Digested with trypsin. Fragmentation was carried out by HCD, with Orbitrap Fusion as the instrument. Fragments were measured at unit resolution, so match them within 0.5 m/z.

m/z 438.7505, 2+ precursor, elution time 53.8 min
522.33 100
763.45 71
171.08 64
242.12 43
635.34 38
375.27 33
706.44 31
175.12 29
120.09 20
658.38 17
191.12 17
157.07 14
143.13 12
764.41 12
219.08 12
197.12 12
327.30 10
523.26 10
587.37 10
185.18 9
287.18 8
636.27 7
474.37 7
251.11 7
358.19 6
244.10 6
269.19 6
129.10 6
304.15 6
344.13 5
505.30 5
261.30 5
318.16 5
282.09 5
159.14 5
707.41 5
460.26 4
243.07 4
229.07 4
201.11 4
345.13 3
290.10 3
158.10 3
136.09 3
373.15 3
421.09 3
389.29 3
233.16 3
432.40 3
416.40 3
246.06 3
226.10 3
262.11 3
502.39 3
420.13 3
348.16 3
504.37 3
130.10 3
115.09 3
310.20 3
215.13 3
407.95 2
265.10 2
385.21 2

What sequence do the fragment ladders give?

Neutral precursor mass: 875.486 Da, from m/z 438.7505 at charge 2+.

Take water plus a proton (19.018) as the start and read the y series from the C-terminus:
y1 175.12: +156.10 = R
y2 304.15: +129.03 = E
y3 375.27: +71.12 = A
y4 522.33: +147.06 = F
y5 635.34: +113.01 = L/I
y6 706.44: +71.10 = A
y7 763.45: +57.01 = G
From the last y ion to the intact peptide (MH+): 113.04 = L/I

Take a proton (1.007) as the start and read the b series from the N-terminus:
b2 171.08: +170.07 = a mass that would fit A + V, or G + L/I
b3 242.12: +71.04 = A
b5 502.39: +260.27 = a mass that would fit E + M, or F + L/I, or L/I + M(+15.99), or P + Y
From: last b ion; to: whole peptide (MH+ - H2O); difference: 356.09 = a stretch that the mass alone does not identify

The peptide assignment is LGALFAER, for which the calculated mass is 875.487 Da. These steps cannot tell L from I.

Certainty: 99%
Peaks accounted for:
120.09 immonium F
143.13 a2
157.07 y1-H2O
171.08 b2
175.12 y1
242.12 b3
287.18 y2-NH3
304.15 y2
327.30 a4
358.19 y3-NH3
375.27 y3
474.37 a5
502.39 b5
504.37 y4-H2O
505.30 y4-NH3
522.33 y4
523.26 y4 13C
635.34 y5
636.27 y5 13C
706.44 y6
707.41 y6 13C
763.45 y7
764.41 y7 13C